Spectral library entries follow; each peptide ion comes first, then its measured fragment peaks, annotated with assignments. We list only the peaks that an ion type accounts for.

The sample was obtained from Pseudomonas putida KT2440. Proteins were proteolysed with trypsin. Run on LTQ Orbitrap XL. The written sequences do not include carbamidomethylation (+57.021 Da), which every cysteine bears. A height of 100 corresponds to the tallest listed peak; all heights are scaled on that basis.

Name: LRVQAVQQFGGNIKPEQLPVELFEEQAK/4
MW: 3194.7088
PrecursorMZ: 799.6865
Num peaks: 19
326.171 30 int. PVE
355.159 15 int. PEQ
568.356 40 b5
595.306 47 y10^2+
604.294 19 y5
667.424 69 b6
751.361 79 y6
795.478 31 b7
864.442 33 y7
923.544 43 b8
947.522 31 b17^2+
993.485 69 y8
1004.064 54 b18^2+
1043.568 28 b19-H2O^2+
1063.569 16 y19^2+
1092.559 7 y9
1189.605 100 y10
1411.768 18 b13
1656.844 16 y14
Est. probability: 99%